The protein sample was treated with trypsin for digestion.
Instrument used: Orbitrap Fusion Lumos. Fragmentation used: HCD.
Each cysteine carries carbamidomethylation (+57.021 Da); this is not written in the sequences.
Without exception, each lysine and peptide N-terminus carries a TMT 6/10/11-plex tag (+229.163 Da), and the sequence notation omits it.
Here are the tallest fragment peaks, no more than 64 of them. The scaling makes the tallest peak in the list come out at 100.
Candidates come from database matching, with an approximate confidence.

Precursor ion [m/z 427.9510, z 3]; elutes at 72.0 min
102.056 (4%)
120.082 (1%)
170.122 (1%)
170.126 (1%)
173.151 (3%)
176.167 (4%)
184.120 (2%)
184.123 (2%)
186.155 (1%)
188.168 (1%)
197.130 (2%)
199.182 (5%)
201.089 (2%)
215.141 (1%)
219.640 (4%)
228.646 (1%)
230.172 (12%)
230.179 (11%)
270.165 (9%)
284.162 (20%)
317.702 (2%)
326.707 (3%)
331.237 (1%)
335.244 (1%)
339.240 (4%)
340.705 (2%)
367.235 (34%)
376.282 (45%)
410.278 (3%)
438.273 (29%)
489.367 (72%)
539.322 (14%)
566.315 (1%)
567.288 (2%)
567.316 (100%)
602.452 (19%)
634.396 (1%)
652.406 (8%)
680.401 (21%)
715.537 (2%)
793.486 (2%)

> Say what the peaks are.
376.282 y1; 489.367 y2; 602.452 y3; 715.537 y4; 367.235 b1; 184.120 b1(2+); 438.273 b2; 219.640 b2(2+); 567.316 b3; 284.162 b3(2+); 680.401 b4; 340.705 b4(2+); 793.486 b5; 339.240 a1; 410.278 a2; 539.322 a3; 652.406 a4; 201.089 AE internal; 102.056 immonium E; 230.172 tag ion

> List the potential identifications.
HAEIILK [0.99]